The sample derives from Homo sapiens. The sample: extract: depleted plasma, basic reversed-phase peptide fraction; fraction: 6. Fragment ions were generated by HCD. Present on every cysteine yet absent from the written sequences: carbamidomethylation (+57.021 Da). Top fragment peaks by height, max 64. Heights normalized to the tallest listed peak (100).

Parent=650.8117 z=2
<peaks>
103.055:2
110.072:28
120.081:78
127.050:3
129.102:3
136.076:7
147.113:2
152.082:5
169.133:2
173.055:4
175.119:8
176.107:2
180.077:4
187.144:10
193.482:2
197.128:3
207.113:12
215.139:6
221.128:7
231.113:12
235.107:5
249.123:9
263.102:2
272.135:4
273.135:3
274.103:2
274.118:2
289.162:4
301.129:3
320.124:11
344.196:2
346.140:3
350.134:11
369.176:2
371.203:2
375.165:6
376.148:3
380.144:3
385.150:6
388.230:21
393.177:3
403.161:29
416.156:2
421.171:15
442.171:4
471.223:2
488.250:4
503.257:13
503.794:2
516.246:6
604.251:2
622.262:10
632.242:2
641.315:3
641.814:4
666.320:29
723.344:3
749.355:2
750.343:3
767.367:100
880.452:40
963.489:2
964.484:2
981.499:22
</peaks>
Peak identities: y1 at 175.119 | y2 at 289.162 | y3 at 388.230 | y4 at 503.257 | y5 at 666.320 | y6 at 767.367 | y7 at 880.452 | y8 at 981.499 | b2 at 173.055 | b3 at 320.124 | b4 at 421.171 | y2-NH3 at 272.135 | y3-NH3 at 371.203 | y6-H2O at 749.355 | y6-NH3 at 750.343 | y8-H2O at 963.489 | b4-H2O at 403.161 | b5-H2O at 516.246 | a4 at 393.177 | TI-CO internal at 187.144 | TI-H2O internal at 197.128 | TI internal at 215.139 | FT-CO internal at 221.128 | FT-H2O internal at 231.113 | DF-CO internal at 235.107 | FT internal at 249.123 | DF internal at 263.102 | TYD internal at 380.144 | Imm-F at 120.081 | Imm-Y at 136.076 | y8-H2O M+1 at 964.484
Matches:
* GDFTITYDVNR (confidence 0.99)
PTMs: none
Precursor error: -0.5 ppm
Organism: Homo sapiens
Observed mass: 1299.609 Da
Residues the ladder does not order: G1-D2